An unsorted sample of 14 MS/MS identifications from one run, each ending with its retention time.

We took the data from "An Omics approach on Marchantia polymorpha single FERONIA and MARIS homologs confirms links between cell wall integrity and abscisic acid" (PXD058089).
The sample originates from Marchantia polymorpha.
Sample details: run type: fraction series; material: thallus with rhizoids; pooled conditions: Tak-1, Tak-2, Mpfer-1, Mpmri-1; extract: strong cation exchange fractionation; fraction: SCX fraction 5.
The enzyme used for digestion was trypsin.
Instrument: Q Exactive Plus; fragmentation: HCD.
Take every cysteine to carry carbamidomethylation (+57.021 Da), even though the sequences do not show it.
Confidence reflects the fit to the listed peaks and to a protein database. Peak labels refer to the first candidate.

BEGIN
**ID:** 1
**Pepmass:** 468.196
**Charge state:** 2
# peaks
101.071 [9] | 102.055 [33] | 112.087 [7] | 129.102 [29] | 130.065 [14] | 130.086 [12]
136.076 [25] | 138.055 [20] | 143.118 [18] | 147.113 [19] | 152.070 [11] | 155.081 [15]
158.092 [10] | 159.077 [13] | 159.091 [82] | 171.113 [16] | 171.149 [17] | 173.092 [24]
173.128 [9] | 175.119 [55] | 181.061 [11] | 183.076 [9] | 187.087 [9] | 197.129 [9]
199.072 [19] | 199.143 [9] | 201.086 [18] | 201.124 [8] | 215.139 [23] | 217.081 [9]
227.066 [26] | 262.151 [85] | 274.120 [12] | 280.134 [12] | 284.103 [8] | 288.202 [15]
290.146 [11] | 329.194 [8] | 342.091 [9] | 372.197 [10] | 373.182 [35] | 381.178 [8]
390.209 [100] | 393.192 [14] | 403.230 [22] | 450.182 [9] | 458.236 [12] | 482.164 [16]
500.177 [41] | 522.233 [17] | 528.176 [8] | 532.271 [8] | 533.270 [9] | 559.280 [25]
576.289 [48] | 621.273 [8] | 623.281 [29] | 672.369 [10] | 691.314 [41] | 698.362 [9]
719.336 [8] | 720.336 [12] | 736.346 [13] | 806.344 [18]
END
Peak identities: 175.12: y1 +R; 262.15: y2 +S; 390.21: y3 +Q; 576.29: y4 +W; 691.31: y5 +D; 806.34: y6 +D; 158.09: y1-NH3; 372.20: y3-H2O; 373.18: y3-NH3; 280.13: y4-NH3²⁺; 227.07: b2-H2O; 342.09: b3-H2O; 528.18: b4-H2O; 102.06: a1; 217.08: a2; 101.07: imm(Q); 112.09: imm(R-NH3); 159.09: imm(W)
Best match: EDDWQSR
Posterior probability: 99%
Elution time: 18.4 minutes

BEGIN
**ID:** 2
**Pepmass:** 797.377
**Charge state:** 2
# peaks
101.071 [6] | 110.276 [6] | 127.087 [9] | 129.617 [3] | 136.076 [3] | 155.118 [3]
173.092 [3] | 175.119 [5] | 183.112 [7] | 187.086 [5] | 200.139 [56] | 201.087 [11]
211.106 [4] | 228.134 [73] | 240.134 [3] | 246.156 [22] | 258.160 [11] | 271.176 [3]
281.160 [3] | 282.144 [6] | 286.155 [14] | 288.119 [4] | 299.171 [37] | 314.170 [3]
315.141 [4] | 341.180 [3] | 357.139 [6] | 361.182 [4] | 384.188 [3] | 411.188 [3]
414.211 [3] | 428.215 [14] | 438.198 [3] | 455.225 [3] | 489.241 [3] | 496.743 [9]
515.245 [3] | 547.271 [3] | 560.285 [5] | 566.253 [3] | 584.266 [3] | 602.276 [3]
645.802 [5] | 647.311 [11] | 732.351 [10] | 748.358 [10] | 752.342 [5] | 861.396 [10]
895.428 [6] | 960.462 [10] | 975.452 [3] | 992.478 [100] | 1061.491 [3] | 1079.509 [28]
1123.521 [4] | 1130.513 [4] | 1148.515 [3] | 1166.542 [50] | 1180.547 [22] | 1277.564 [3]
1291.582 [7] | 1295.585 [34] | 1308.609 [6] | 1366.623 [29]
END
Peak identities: 175.12: y1 +R; 246.16: y2 +A; 361.18: y3 +D; 489.24: y4 +Q; 647.31: y6 +SA; 748.36: y7 +T; 895.43: y8 +F; 992.48: y9 +P; 496.74: y9²⁺; 1079.51: y10 +S; 1166.54: y11 +S; 1295.59: y12 +E; 1366.62: y13 +A; 228.13: b2 +NL; 299.17: b3 +A; 428.22: b4 +E; 515.25: b5 +S; 602.28: b6 +S; 975.45: y9-NH3; 1061.49: y10-H2O; 1277.56: y12-H2O; 211.11: b2-NH3; 281.16: b3-H2O; 282.14: b3-NH3; 411.19: b4-NH3; 584.27: b6-H2O; 200.14: a2; 271.18: a3; 173.09: internal-AE-CO; 201.09: internal-AE; 288.12: internal-AES; 314.17: internal-LAE; 101.07: imm(Q)
Best match: NLAESSPFTSAQDAR
Posterior probability: 99%
Probable co-eluting peptide: VWQGYVEGQAEEAK (2+, m/z 797.38): 286.16: b2; 414.21: b3; 547.27: y5; 732.35: y7; 861.40: y8; 960.46: y9; 1123.52: y10; 1180.55: y11; 1308.61: y12
Elution time: 56.4 minutes

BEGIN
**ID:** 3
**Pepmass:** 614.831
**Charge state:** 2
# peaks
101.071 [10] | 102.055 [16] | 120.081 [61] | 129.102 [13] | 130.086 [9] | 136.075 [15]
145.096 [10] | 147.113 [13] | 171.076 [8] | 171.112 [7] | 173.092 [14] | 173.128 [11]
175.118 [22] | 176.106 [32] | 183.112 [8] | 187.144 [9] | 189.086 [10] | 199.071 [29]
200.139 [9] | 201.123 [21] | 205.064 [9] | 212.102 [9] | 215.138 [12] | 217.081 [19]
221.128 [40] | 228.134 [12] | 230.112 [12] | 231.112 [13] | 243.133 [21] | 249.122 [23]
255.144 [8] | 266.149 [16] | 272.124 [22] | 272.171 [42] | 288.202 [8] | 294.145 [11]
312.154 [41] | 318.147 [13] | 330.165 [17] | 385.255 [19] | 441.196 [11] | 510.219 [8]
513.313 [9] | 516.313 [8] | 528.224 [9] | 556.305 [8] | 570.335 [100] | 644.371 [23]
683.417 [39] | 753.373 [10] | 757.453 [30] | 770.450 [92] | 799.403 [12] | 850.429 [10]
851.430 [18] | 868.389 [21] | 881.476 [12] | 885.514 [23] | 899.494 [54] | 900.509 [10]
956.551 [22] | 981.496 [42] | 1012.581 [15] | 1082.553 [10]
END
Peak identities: 175.12: y1 +R; 272.17: y2 +P; 385.26: y3 +L; 513.31: y4 +Q; 570.34: y5 +G; 683.42: y6 +L; 770.45: y7 +S; 899.49: y8 +E; 1012.58: y9 +L; 217.08: b2 +ES; 330.17: b3 +L; 255.14: y2-NH3; 881.48: y8-H2O; 199.07: b2-H2O; 312.15: b3-H2O; 441.20: b4-H2O; 528.22: b5-H2O; 102.06: a1; 189.09: a2; 171.11: internal-LG; 173.13: internal-SL-CO; 183.11: internal-SL-H2O; 201.12: internal-SL; 215.14: internal-LE-CO; 243.13: internal-LE; 101.07: imm(Q)
Best match: ESLESLGQLPR
Posterior probability: 99%
Elution time: 72.3 minutes

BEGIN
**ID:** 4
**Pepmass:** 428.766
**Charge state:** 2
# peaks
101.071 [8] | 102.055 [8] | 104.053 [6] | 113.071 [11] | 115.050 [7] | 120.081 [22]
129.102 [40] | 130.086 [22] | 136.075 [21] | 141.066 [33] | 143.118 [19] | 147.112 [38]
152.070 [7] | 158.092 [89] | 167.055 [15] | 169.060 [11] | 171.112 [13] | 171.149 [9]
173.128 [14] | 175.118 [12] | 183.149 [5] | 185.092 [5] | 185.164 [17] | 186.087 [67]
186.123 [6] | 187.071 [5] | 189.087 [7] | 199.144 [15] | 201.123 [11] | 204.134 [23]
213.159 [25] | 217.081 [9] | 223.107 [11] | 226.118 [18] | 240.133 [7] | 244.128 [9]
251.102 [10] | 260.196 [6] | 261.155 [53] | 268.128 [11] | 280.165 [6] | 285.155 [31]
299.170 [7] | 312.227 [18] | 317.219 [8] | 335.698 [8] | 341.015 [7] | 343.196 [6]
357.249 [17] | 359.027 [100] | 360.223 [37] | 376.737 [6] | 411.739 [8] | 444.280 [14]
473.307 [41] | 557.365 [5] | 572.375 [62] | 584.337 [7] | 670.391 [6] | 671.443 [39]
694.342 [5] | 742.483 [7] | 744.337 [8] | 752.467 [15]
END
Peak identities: 147.11: y1 +K; 261.16: y2 +N; 360.22: y3 +V; 473.31: y4 +L; 572.38: y5 +V; 671.44: y6 +V; 742.48: y7 +A; 186.09: b2 +NA; 285.16: b3 +V; 129.10: y1-H2O; 130.09: y1-NH3; 244.13: y2-NH3; 343.20: y3-NH3; 169.06: b2-NH3; 268.13: b3-NH3; 158.09: a2; 143.12: internal-AV-CO; 171.11: internal-AV; 171.15: internal-VV-CO; 185.16: internal-VL-CO; 199.14: internal-VV; 213.16: internal-VL; 312.23: internal-VVL
Best match: NAVVLVNK
Posterior probability: 99%
Elution time: 31.8 minutes

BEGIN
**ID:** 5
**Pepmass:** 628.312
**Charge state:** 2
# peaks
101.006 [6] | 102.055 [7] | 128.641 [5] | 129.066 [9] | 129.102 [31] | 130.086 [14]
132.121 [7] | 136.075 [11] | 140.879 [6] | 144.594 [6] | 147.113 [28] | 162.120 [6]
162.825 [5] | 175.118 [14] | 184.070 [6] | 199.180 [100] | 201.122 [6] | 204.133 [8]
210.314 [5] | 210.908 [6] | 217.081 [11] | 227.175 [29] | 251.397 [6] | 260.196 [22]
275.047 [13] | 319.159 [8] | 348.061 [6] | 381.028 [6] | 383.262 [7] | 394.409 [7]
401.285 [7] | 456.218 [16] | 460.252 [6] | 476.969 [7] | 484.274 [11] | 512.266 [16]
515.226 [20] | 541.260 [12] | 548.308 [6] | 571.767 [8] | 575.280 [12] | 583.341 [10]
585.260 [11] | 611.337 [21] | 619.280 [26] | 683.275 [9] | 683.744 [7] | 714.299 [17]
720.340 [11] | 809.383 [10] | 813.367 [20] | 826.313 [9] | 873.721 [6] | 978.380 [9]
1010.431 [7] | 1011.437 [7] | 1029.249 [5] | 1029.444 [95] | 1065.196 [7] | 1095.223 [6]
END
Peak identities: 147.11: y1 +K; 204.13: y2 +G; 319.16: y3 +D; 456.22: y4 +H; 585.26: y5 +E; 714.30: y6 +E; 813.37: y7 +V; 1029.44: y9 +SE; 515.23: y9²⁺; 571.77: y10²⁺ +I; 227.18: b2 +LI; 129.10: y1-H2O; 130.09: y1-NH3; 1011.44: y9-H2O; 199.18: a2; 201.12: internal-IS; 217.08: internal-SE; 102.06: imm(E)
Best match: LISEVEEHDGK
Posterior probability: 99%
Elution time: 30.1 minutes

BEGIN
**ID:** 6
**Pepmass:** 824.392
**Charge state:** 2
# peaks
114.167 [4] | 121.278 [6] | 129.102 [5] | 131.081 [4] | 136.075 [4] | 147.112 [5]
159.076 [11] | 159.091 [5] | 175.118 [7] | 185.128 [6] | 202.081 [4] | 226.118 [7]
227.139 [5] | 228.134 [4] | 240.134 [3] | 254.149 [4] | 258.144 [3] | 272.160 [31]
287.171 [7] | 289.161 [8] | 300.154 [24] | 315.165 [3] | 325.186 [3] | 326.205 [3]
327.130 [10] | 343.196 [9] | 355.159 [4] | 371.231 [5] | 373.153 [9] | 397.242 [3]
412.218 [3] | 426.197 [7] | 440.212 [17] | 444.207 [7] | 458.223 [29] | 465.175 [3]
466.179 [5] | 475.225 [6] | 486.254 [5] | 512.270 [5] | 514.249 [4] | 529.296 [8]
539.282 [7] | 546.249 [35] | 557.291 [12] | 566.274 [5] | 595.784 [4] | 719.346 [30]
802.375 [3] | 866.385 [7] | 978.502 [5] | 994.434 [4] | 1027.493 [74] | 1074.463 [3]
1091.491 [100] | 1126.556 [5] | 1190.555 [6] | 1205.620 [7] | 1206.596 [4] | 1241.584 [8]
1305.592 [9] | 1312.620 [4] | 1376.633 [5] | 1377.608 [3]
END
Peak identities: 175.12: y1 +R; 289.16: y2 +N; 475.23: y4 +GE; 719.35: y6 +PF; 866.39: y7 +M[+15.9949]; 994.43: y8 +Q; 1091.49: y9 +P; 546.25: y9²⁺; 1190.56: y10 +V; 595.78: y10²⁺; 1305.59: y11 +D; 1376.63: y12 +A; 159.08: b2 +SA; 272.16: b3 +L; 343.20: b4 +A; 458.22: b5 +D; 557.29: b6 +V; 1027.49: y9-CH4SO; 1074.46: y9-NH3; 514.25: y9-CH4SO²⁺; 1126.56: y10-CH4SO; 1241.58: y11-CH4SO; 1312.62: y12-CH4SO; 254.15: b3-H2O; 325.19: b4-H2O; 440.21: b5-H2O; 539.28: b6-H2O; 131.08: a2; 529.30: a6; 185.13: internal-AL; 226.12: internal-PQ; 300.15: internal-LAD; 373.15: internal-PQM[+15.9949]
Best match: SALADVPQM[+15.9949]PFGENR
Posterior probability: 99%
Elution time: 69.4 minutes

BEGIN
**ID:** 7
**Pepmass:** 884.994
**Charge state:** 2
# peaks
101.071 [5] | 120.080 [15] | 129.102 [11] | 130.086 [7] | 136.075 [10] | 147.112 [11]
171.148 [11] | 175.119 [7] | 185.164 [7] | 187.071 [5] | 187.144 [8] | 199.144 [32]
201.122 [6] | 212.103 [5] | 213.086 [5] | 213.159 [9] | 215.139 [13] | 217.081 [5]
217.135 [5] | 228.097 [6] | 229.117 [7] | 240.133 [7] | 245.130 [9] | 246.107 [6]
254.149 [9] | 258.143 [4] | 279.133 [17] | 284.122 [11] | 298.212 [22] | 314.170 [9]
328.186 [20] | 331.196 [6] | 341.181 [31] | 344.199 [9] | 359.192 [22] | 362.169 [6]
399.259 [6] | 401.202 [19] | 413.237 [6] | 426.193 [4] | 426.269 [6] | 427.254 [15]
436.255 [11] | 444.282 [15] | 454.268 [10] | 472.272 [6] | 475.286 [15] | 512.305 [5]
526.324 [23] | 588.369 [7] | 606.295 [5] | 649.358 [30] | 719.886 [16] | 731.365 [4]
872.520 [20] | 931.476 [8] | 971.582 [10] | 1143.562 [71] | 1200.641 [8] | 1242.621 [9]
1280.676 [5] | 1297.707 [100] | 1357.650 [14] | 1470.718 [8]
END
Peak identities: 147.11: y1 +K; 475.29: y4 +SLQ; 588.37: y5 +L; 872.52: y8 +GNL; 971.58: y9 +V; 1297.71: y12 +PND; 649.36: y12²⁺; 215.14: b2 +LT; 359.19: b4 +GS; 472.27: b5 +L; 129.10: y1-H2O; 130.09: y1-NH3; 258.14: y2-NH3; 1280.68: y12-NH3; 254.15: b3-H2O; 341.18: b4-H2O; 454.27: b5-H2O; 187.14: a2; 331.20: a4; 444.28: a5; 228.10: internal-TGS-H2O; 246.11: internal-TGS; 101.07: imm(Q)
Best match: LTGSLPNDVGNLLSLQK
Posterior probability: 99%
Elution time: 87.3 minutes

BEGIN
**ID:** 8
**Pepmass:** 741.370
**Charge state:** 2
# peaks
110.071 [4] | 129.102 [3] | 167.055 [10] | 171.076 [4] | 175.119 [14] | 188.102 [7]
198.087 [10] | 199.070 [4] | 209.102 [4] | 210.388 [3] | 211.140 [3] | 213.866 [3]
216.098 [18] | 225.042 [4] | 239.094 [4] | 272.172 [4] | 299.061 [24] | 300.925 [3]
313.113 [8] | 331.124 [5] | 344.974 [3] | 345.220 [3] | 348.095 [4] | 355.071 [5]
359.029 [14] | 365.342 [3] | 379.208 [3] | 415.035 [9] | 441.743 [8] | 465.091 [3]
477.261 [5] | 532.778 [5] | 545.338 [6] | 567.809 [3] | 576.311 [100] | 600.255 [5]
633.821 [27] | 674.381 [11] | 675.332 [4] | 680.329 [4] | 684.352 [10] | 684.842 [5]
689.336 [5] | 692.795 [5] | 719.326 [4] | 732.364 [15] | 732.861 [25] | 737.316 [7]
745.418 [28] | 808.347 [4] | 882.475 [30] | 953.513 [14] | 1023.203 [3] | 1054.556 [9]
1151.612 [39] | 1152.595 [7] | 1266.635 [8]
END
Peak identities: 175.12: y1 +R; 345.22: y3 +AV; 545.34: y5 +VT; 674.38: y6 +E; 745.42: y7 +A; 882.48: y8 +H; 441.74: y8²⁺; 953.51: y9 +A; 477.26: y9²⁺; 1054.56: y10 +T; 1151.61: y11 +P; 576.31: y11²⁺; 1266.64: y12 +D; 633.82: y12²⁺; 684.35: y13²⁺ +T; 216.10: b2 +NT; 331.12: b3 +D; 600.26: b6 +PTA; 737.32: b7 +H; 808.35: b8 +A; 675.33: y13-H2O²⁺; 198.09: b2-H2O; 199.07: b2-NH3; 313.11: b3-H2O; 188.10: a2; 732.36: precursor-H2O²⁺; 732.86: precursor-NH3²⁺; 209.10: internal-AH; 110.07: imm(H)
Best match: NTDPTAHAEVTAVR
Posterior probability: 99%
Elution time: 32.6 minutes

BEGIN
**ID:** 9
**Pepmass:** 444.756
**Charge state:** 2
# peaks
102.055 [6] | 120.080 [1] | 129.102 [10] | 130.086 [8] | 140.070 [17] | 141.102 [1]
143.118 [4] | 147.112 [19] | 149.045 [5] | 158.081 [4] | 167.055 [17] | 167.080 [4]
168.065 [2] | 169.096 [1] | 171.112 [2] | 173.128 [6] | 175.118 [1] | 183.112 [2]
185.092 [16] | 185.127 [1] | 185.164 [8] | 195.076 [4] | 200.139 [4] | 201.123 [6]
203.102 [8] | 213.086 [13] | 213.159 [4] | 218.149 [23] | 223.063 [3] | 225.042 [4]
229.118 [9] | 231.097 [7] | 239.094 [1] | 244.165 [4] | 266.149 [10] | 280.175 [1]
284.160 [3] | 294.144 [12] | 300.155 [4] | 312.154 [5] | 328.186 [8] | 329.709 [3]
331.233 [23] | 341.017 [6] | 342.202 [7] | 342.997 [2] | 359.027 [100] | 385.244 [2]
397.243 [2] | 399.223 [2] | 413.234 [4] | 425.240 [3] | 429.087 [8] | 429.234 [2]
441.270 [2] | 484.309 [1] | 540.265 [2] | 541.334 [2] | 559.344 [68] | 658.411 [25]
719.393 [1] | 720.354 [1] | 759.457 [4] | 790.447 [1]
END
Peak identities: 147.11: y1 +K; 218.15: y2 +A; 331.23: y3 +L; 559.34: y5 +LD; 280.18: y5²⁺; 658.41: y6 +V; 329.71: y6²⁺; 759.46: y7 +T; 231.10: b2 +ET; 129.10: y1-H2O; 130.09: y1-NH3; 200.14: y2-H2O; 201.12: y2-NH3; 429.23: y4-NH3; 541.33: y5-H2O; 213.09: b2-H2O; 312.15: b3-H2O; 425.24: b4-H2O; 540.27: b5-H2O; 102.06: a1; 203.10: a2; 185.13: internal-LA; 185.16: internal-VL-CO; 213.16: internal-VL; 229.12: internal-LD; 300.16: internal-DLA; 328.19: internal-VLD; 342.20: internal-LDL; 441.27: internal-VLDL
Best match: ETVLDLAK
Posterior probability: 99%
Elution time: 60.7 minutes

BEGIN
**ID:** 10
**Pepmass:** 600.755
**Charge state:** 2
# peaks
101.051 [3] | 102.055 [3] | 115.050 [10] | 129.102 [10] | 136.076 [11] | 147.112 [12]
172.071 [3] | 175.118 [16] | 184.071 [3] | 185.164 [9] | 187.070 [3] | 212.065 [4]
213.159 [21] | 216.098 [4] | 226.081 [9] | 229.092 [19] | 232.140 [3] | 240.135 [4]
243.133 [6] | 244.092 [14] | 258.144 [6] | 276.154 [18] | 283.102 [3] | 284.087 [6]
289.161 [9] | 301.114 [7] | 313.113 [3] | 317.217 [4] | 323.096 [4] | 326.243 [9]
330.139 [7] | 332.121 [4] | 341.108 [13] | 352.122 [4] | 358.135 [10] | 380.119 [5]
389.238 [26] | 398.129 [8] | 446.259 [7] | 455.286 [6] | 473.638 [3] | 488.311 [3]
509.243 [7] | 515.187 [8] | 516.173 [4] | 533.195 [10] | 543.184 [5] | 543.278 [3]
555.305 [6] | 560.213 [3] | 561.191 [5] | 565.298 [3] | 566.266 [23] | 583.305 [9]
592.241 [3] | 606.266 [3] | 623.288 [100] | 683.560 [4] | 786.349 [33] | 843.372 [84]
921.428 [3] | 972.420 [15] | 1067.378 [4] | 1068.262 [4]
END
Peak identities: 175.12: y1 +R; 232.14: y2 +G; 289.16: y3 +G; 509.24: y5 +GY; 566.27: y6 +G; 623.29: y7 +G; 786.35: y8 +Y; 843.37: y9 +G; 972.42: y10 +E; 115.05: b2 +GG; 229.09: b3 +N; 358.14: b4 +E; 606.27: y7-NH3; 212.07: b3-NH3; 341.11: b4-NH3; 398.13: b5-NH3; 560.21: b6-H2O; 561.19: b6-NH3; 330.14: a4; 592.24: precursor-NH3²⁺; 172.07: internal-GN; 187.07: internal-EG; 216.10: internal-NE-CO; 226.08: internal-NE-H2O; 244.09: internal-NE; 283.10: internal-GNE-H2O; 301.11: internal-GNE; 102.06: imm(E); 136.08: imm(Y)
Best match: GGNEGYGGGYGGR
Posterior probability: 99%
Elution time: 23.6 minutes

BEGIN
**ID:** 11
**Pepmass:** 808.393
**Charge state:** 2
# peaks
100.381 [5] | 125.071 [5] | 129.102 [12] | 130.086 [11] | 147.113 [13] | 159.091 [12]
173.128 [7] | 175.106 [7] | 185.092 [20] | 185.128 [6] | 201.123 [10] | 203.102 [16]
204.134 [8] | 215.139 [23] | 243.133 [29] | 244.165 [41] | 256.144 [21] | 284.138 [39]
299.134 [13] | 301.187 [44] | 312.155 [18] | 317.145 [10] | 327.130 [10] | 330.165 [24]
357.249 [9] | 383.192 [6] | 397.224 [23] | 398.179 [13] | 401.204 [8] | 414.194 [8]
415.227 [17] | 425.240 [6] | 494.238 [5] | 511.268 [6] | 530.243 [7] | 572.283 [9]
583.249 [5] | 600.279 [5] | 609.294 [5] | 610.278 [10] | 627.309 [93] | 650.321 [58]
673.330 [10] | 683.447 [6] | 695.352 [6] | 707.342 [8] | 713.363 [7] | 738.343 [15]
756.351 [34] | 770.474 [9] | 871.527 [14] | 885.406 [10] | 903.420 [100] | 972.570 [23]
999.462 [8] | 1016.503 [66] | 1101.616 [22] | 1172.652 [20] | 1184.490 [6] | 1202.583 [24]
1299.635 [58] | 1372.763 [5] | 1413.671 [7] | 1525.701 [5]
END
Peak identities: 147.11: y1 +K; 204.13: y2 +G; 301.19: y3 +P; 415.23: y4 +N; 627.31: y6 +PD; 756.35: y7 +E; 903.42: y8 +F; 1016.50: y9 +L; 1202.58: y10 +W; 1299.64: y11 +P; 650.32: y11²⁺; 1413.67: y12 +N; 707.34: y12²⁺; 203.10: b2 +TT; 317.15: b3 +N; 414.19: b4 +P; 600.28: b5 +W; 713.36: b6 +L; 129.10: y1-H2O; 130.09: y1-NH3; 609.29: y6-H2O; 610.28: y6-NH3; 738.34: y7-H2O; 885.41: y8-H2O; 185.09: b2-H2O; 299.13: b3-H2O; 583.25: b5-NH3; 695.35: b6-H2O; 175.11: a2; 572.28: a5; 256.14: internal-PW-CO; 284.14: internal-PW; 327.13: internal-PDN; 397.22: internal-PWL; 398.18: internal-NPW; 511.27: internal-NPWL; 673.33: internal-PWLFE; 159.09: imm(W)
Best match: TTNPWLFEPDNPGK
Posterior probability: 99%
Probable co-eluting peptide: LESLAETTSGGVLLPK (2+, m/z 807.95): 243.13: b2; 244.17: y2; 330.17: b3; 357.25: y3; 683.45: y7; 770.47: y8; 871.53: y9; 972.57: y10; 1101.62: y11; 1172.65: y12; 1372.76: y14
Elution time: 79.1 minutes

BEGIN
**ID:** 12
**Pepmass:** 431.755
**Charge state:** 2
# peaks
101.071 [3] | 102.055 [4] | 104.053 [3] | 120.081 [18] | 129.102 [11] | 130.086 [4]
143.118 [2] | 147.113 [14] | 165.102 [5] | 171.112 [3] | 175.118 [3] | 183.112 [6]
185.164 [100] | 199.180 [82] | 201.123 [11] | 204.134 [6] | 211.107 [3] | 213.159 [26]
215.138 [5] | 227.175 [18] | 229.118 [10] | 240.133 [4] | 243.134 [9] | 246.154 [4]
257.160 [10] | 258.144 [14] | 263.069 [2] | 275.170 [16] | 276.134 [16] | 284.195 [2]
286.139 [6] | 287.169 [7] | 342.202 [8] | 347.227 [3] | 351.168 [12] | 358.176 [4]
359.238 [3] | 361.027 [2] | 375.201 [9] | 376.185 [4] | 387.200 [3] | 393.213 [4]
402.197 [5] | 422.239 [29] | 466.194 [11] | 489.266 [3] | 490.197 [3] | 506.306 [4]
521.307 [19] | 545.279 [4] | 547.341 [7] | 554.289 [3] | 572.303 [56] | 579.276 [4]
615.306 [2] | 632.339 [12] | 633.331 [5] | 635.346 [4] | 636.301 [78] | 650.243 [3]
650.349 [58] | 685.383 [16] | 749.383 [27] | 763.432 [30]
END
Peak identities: 147.11: y1 +K; 275.17: y2 +Q; 422.24: y3 +F; 521.31: y4 +V; 650.35: y5 +E; 763.43: y6 +L; 213.16: b2 +VL; 342.20: b3 +E; 129.10: y1-H2O; 130.09: y1-NH3; 257.16: y2-H2O; 258.14: y2-NH3; 632.34: y5-H2O; 185.16: a2; 201.12: internal-EV-CO; 211.11: internal-EV-H2O; 215.14: internal-LE-CO; 229.12: internal-EV; 243.13: internal-LE; 276.13: internal-FQ; 358.18: internal-EVF-H2O; 375.20: internal-VFQ; 376.19: internal-EVF; 489.27: internal-LEVF; 101.07: imm(Q); 102.06: imm(E); 120.08: imm(F)
Best match: VLEVFQK
Posterior probability: 99%
Probable co-eluting peptide: ILGLDM[+15.9949]GK (2+, m/z 431.74): 204.13: y2; 227.18: b2; 284.20: b3; 351.17: y3; 466.19: y4; 579.28: y5; 636.30: y6; 749.38: y7
Elution time: 52.7 minutes

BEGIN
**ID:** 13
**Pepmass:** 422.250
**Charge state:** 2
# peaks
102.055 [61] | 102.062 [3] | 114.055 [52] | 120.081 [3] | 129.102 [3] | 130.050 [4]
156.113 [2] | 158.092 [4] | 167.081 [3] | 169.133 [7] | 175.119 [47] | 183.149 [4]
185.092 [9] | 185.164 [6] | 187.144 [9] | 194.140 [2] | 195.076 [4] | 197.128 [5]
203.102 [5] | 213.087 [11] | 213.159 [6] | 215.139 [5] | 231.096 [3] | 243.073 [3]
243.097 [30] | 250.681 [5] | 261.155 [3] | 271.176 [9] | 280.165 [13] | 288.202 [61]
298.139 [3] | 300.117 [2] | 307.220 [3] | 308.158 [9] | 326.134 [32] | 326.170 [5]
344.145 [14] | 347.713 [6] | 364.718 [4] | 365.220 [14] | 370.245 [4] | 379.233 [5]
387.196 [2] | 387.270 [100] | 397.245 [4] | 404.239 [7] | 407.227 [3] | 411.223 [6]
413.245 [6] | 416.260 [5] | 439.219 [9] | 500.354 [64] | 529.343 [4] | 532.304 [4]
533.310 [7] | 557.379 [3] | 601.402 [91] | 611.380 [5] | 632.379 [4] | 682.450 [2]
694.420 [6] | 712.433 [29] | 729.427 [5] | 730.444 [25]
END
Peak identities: 175.12: y1 +R; 288.20: y2 +L; 387.27: y3 +V; 500.35: y4 +L; 250.68: y4²⁺; 601.40: y5 +T; 730.44: y6 +E; 114.06: b1 +[+42.0106]-A; 243.10: b2 +E; 344.15: b3 +T; 158.09: y1-NH3; 271.18: y2-NH3; 370.25: y3-NH3; 712.43: y6-H2O; 326.13: b3-H2O; 439.22: b4-H2O; 413.25: precursor-H2O²⁺; 185.16: internal-LV-CO; 187.14: internal-TL-CO; 197.13: internal-TL-H2O; 203.10: internal-ET-CO; 213.09: internal-ET-H2O; 213.16: internal-LV; 215.14: internal-TL; 231.10: internal-ET; 102.06: imm(E)
Best match: [+42.0106]-AETLVLR
Posterior probability: 99%
Elution time: 75.3 minutes

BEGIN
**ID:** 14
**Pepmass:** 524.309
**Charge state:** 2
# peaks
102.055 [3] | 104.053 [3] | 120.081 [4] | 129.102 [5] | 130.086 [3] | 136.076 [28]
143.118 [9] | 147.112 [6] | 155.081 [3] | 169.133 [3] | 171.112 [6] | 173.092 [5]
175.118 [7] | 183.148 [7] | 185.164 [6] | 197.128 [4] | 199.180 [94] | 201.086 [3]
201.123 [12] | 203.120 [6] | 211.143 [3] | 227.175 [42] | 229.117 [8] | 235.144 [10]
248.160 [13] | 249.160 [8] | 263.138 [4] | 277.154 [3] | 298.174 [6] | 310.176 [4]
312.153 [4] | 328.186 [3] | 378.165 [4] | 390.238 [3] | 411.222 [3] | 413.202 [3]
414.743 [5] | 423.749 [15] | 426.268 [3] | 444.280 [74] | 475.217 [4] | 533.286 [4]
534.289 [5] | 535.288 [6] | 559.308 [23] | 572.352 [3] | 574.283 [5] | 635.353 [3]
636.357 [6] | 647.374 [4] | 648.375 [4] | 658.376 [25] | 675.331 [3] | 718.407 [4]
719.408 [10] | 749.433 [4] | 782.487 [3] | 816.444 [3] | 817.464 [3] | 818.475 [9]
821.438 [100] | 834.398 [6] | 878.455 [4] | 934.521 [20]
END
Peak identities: 147.11: y1 +K; 248.16: y2 +T; 444.28: y4 +PV; 559.31: y5 +D; 658.38: y6 +V; 821.44: y7 +Y; 411.22: y7²⁺; 934.52: y8 +L; 227.18: b2 +IL; 390.24: b3 +Y; 129.10: y1-H2O; 130.09: y1-NH3; 426.27: y4-H2O; 199.18: a2; 169.13: internal-PV-CO; 197.13: internal-PV; 201.12: internal-VT; 235.14: internal-YV-CO; 249.16: internal-LY-CO; 263.14: internal-YV; 277.15: internal-LY; 298.17: internal-PVT; 312.15: internal-VDP; 378.17: internal-YVD; 413.20: internal-DPVT; 475.22: internal-YVDP; 136.08: imm(Y)
Best match: ILYVDPVTK
Posterior probability: 99%
Elution time: 61.6 minutes